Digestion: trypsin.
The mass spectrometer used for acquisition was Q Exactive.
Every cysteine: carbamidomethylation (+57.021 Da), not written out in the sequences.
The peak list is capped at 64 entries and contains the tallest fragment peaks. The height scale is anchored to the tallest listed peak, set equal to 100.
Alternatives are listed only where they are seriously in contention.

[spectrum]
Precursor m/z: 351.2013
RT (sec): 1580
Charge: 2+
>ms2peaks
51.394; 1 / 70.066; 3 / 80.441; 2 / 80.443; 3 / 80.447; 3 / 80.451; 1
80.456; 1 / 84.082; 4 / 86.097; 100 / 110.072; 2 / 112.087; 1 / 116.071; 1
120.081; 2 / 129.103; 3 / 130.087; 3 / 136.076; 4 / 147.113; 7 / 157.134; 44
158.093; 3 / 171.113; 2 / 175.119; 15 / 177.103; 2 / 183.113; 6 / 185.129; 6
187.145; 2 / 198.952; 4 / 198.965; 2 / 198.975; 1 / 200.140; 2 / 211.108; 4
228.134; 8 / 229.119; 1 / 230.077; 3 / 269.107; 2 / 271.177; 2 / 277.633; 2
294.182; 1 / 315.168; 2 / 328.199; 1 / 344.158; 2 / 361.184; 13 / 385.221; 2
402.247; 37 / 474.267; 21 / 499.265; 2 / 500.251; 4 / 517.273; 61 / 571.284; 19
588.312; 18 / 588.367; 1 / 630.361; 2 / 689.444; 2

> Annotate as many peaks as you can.
imm. L/I 86.097
imm. R-NH3 112.087
a2 157.134
y1-NH3 158.093
int(GL) 171.113
y1 175.119
b2 185.129
int(GGL) 228.134
int(LD) 229.119
int(DGG) 230.077
y2-NH3 271.177
y3-NH3 328.199
y4-NH3 385.221
y4 402.247
y5-H2O 499.265
y5-NH3 500.251
y5 517.273
y6 630.361

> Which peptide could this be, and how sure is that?
ALDGGLR - probable

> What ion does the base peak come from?
m/z 86.097 = imm. L/I; the immonium ion of leucine or isoleucine.

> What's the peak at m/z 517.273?
Ion y5 is the peak at m/z 517.273: the last 5 residues (DGGLR), charge 1+.